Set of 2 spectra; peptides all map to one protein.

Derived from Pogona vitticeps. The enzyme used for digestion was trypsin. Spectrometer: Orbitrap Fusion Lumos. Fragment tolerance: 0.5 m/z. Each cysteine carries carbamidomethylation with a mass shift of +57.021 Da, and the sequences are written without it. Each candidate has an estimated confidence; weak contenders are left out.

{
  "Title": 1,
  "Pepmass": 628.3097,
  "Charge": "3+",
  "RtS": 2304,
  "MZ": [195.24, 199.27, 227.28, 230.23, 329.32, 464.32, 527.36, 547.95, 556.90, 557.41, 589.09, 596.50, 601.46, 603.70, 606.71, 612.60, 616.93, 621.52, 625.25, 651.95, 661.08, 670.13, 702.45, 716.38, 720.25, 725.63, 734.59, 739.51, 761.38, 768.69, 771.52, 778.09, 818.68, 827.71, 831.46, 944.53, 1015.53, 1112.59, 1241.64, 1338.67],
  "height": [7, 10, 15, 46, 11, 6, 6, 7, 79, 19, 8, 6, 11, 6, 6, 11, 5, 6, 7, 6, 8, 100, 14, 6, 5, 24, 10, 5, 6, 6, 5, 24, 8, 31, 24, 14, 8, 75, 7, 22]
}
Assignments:
464.32 → y4
601.46 → y5
702.45 → y6
831.46 → y7
944.53 → y8
1015.53 → y9
1112.59 → y10
556.90 → y10^2
1241.64 → y11
621.52 → y11^2
1338.67 → y12
670.13 → y12^2
734.59 → y13^2
778.09 → y14^2
827.71 → y15^2
230.23 → b2
329.32 → b3
771.52 → b7
547.95 → y10-H2O^2
612.60 → y11-H2O^2
661.08 → y12-H2O^2
725.63 → y13-H2O^2
818.68 → y15-H2O^2
625.25 → b6-NH3
Plausible peptides: {"TQVSEPEPAIETHTSTR": "99%"}

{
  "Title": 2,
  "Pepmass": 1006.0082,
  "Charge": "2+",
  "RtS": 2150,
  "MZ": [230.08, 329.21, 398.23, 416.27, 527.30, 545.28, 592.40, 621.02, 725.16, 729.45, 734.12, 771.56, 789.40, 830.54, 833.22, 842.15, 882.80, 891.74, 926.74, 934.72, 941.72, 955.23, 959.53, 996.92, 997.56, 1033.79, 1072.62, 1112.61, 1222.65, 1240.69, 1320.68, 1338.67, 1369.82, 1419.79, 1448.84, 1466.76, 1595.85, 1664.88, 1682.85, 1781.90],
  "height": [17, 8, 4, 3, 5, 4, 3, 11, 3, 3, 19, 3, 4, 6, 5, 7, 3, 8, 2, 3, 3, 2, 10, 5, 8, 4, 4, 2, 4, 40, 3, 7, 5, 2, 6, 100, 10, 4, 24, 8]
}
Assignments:
592.40 → y5
729.45 → y6
830.54 → y7
959.53 → y8
1072.62 → y9
1240.69 → y11
621.02 → y11^2
1369.82 → y12
1466.76 → y13
734.12 → y13^2
1595.85 → y14
1682.85 → y15
842.15 → y15^2
1781.90 → y16
891.74 → y16^2
230.08 → b2
329.21 → b3
416.27 → b4
545.28 → b5
771.56 → b7
1419.79 → b13
1222.65 → y11-H2O
1448.84 → y13-H2O
789.40 → y14-H2O^2
1664.88 → y15-H2O
398.23 → b4-H2O
527.30 → b5-H2O
Plausible peptides: {"TQVSEPEPAIETHTSTRK": "99%"}

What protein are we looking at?
Peripherin isoform X1 (PRPH, A0ABM5FNU1).

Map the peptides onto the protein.
TQVSEPEPAIETHTSTR (427-443), TQVSEPEPAIETHTSTRK (427-444).

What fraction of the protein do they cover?
They cover 18 of 481 residues (4%).